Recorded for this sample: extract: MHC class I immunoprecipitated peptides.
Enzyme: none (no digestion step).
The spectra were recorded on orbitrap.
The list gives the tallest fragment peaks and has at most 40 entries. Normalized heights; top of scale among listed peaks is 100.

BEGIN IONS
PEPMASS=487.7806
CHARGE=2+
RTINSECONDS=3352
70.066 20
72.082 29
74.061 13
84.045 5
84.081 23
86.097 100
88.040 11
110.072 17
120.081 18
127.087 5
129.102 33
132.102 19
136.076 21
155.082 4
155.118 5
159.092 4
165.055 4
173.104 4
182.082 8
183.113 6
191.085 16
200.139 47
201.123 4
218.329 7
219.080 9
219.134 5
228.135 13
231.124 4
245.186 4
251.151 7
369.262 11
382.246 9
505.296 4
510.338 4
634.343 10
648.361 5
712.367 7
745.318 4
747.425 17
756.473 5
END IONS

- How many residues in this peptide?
  The peptide has 8 residues.

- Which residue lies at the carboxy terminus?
  Leucine or isoleucine, written L/I.

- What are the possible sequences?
  #1 M[+15.9949]AFVKHLL (90%)
#2 NLIEKSASL (5%)

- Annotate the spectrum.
  72.082 is imm(V) | 84.081 is imm(K-NH3) | 86.097 is imm(L/I) | 110.072 is imm(H) | 120.081 is imm(F) | 132.102 is y1 | 155.082 is b2-CH4SO | 191.085 is a2 | 219.080 is b2 | 245.186 is y2 | 251.151 is internal HL | 382.246 is y3 | 510.338 is y4 | 712.367 is b6-H2O | 756.473 is y6

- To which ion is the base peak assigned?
  The m/z 86.097 peak is imm(L/I), meaning the immonium ion of leucine or isoleucine.